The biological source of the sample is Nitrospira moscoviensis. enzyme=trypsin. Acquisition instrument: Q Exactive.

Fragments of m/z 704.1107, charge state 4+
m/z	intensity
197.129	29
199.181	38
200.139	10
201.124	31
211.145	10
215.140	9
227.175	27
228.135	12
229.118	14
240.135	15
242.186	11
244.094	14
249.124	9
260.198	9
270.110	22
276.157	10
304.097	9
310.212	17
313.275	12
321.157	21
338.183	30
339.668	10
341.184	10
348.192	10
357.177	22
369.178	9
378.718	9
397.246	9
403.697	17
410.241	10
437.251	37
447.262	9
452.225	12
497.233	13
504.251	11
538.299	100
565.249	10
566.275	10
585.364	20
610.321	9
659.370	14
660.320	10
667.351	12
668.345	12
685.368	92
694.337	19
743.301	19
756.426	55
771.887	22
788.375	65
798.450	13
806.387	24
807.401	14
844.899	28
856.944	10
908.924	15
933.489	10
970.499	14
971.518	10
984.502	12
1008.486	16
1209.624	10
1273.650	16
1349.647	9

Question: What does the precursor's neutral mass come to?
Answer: 2812.414 Da [(m/z − 1.00728) × 4].

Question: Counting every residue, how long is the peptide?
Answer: Residue count: 24.

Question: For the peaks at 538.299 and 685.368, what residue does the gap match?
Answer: The interval measures 147.069 and matches phenylalanine (F), residue mass 147.068.

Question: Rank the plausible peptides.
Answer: LDQFYLKLDHPGDVAMGDLFTVYR (0.90)

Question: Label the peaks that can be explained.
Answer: 201.124 is a2; 229.118 is b2; 270.110 is internal-PGD; 304.097 is internal-MGD; 321.157 is y2-NH3; 338.183 is y2; 348.192 is internal-FTV; 357.177 is b3; 369.178 is internal-PGDV; 437.251 is y3; 504.251 is b4; 538.299 is y4; 667.351 is y5-H2O; 668.345 is y5-NH3; 685.368 is y5; 771.887 is b13++; 798.450 is y6; 856.944 is b15++; 970.499 is y8; 1008.486 is b18++; 1273.650 is b10

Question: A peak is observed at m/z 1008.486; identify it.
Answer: The ion b18++ gives the peak at m/z 1008.486; it corresponds to the first 18 residues (LDQFYLKLDHPGDVAMGD), charge 2+.

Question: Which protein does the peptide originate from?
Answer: OmpA-like domain-containing protein (NITMOv2_0169, A0A0K2G6X2), residues 74 to 97.

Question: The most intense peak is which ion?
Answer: Identity of m/z 538.299: y4 - the last 4 residues (TVYR), charge 1+.

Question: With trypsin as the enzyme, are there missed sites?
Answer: 1 missed, following K7.